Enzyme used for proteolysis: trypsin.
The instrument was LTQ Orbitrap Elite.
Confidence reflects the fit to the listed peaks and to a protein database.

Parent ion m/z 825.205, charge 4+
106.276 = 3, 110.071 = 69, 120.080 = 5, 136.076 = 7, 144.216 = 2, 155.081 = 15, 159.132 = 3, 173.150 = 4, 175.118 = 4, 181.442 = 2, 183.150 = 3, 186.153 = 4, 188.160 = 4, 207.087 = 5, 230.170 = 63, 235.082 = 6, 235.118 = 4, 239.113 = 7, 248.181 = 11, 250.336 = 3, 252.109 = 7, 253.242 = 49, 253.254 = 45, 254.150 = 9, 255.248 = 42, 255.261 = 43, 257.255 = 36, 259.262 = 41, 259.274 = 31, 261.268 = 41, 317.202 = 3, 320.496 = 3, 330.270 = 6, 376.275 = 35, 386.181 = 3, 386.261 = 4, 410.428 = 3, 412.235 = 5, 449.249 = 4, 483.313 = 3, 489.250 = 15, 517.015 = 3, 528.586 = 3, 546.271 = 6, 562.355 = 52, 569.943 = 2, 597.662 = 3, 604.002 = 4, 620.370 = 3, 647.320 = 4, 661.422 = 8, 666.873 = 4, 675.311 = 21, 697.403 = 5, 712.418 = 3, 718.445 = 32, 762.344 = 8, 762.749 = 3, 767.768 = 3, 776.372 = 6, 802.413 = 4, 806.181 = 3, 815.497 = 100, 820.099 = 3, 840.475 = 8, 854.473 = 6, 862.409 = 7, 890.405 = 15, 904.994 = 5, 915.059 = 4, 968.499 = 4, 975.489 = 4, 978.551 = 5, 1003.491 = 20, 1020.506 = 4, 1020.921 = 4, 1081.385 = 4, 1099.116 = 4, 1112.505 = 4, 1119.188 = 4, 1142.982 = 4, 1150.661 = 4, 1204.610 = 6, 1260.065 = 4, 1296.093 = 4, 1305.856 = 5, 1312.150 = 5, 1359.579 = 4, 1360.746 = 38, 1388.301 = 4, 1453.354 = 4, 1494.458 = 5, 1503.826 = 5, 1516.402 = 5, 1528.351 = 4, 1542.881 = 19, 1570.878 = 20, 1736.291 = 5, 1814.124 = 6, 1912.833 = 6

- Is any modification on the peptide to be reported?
  Affirmative: a TMT 6/10/11-plex tag on the N-terminus, a TMT 6/10/11-plex tag on K9 and a TMT 6/10/11-plex tag on K23.

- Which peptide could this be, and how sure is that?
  {"(tmt)-SGDGESQIK(tmt)PIHTFYINHPGVWK(tmt)": 0.99}

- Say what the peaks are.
  m/z 376.28: y1 +K(tmt)
m/z 562.36: y2 +W
m/z 661.42: y3 +V
m/z 718.45: y4 +G
m/z 815.50: y5 +P
m/z 317.20: b1 +(tmt)-S
m/z 489.25: b3 +GD
m/z 546.27: b4 +G
m/z 675.31: b5 +E
m/z 762.34: b6 +S
m/z 890.41: b7 +Q
m/z 1003.49: b8 +I
m/z 1360.75: b9 +K(tmt)
m/z 1570.88: b11 +PI
m/z 854.47: b12++ +H
m/z 904.99: b13++ +T
m/z 647.32: a5
m/z 862.41: a7
m/z 975.49: a8
m/z 1542.88: a11
m/z 254.15: int(PGV)
m/z 386.18: int(HTF)
m/z 449.25: int(PIHT)
m/z 110.07: imm(H)
m/z 120.08: imm(F)
m/z 136.08: imm(Y)
m/z 230.17: cleaved tag

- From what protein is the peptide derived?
  Translocon-associated protein subunit delta (MGAL_10B033427, A0A8B6GCA5), residues 120 to 142.